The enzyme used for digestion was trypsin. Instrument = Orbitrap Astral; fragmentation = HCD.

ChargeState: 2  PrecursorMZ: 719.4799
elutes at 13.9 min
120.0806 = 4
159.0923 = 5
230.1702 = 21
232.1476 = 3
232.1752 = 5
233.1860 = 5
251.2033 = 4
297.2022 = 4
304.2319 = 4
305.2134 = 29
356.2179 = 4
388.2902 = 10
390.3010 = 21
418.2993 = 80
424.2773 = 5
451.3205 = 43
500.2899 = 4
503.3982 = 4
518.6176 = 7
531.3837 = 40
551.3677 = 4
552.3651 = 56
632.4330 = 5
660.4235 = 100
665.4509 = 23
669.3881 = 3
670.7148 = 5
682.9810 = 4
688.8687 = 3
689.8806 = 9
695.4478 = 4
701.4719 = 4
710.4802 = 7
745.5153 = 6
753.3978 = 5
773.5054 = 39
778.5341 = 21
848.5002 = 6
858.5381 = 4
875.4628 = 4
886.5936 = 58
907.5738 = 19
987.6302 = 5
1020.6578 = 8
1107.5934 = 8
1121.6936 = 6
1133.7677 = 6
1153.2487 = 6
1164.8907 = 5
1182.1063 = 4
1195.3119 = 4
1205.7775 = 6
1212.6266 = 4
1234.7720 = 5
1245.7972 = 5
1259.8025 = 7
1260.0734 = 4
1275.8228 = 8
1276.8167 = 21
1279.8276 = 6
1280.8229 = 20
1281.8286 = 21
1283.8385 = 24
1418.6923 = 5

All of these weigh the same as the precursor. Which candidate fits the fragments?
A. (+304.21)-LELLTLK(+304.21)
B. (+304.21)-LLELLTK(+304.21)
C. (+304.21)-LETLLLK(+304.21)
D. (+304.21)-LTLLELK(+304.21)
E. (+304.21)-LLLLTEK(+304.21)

Answer: B ((+304.21)-LLELLTK(+304.21)). b and y ions matched in the spectrum: 8 for A, 12 for B, 4 for C, 6 for D and 6 for E.

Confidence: very likely, 85%
Could also be: (+304.21)-ILEIITK(+304.21) (long shot, 10%)
Interpreted peaks, taking the likeliest candidate: 305.2134 [whole tag] | 356.2179 [LEL internal] | 390.3010 [a(1)] | 418.2993 [b(1)] | 451.3205 [y(1)] | 531.3837 [b(2)] | 552.3651 [y(2)] | 632.4330 [a(3)] | 660.4235 [b(3)] | 665.4509 [y(3)] | 710.4802 [prec-H2O++] | 745.5153 [a(4)] | 773.5054 [b(4)] | 778.5341 [y(4)] | 886.5936 [b(5)] | 907.5738 [y(5)] | 987.6302 [b(6)] | 1020.6578 [y(6)]